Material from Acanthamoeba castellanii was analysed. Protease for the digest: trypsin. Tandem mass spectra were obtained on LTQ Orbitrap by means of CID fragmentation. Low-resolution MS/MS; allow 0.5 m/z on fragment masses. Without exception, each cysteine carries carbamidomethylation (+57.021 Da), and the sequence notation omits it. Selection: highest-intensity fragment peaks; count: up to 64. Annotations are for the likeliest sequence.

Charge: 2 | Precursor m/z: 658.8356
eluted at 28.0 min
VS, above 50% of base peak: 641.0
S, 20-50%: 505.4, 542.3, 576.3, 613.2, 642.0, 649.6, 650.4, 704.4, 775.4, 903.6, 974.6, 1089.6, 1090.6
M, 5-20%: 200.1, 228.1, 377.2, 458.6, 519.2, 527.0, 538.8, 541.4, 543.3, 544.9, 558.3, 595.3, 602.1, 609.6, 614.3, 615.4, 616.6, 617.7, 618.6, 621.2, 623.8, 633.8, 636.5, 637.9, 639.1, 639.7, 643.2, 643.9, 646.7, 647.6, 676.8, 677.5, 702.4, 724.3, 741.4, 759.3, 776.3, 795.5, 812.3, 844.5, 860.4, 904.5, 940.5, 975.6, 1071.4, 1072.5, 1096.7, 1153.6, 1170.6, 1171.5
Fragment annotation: y3 = 377.2; y4 = 505.4; y5 = 576.3; y6 = 704.4; y7 = 775.4; y8 = 903.6; y9 = 974.6; y10 = 1089.6; y11++ = 602.1; b2 = 228.1; b5 = 542.3; b6 = 613.2; b7 = 741.4; b8 = 812.3; b9 = 940.5; b10 = 1071.4; b11 = 1170.6; y5-H2O = 558.3; b6-H2O = 595.3; b7-NH3 = 724.3; b8-NH3 = 795.5; b11-NH3 = 1153.6; a2 = 200.1; precursor-H2O++ = 649.6; b5 iso1 = 543.3; b6 iso1 = 614.3; y7 iso1 = 776.3; y8 iso1 = 904.5; y9 iso1 = 975.6; y10 iso1 = 1090.6; b11 iso1 = 1171.5
Leading candidate: NLDAQAQAQMVK
Confidence in the match: 99%
Calculated monoisotopic mass: 1315.6554 Da | Precursor error: +0.9 ppm | Intensity explained: 53% | From protein: Inosine5'-monophosphate dehydrogenase (ACA1_376800, L8HGD4) | Residues: 108-119 | Measured neutral mass: 1315.657 Da | Order taken from the database: none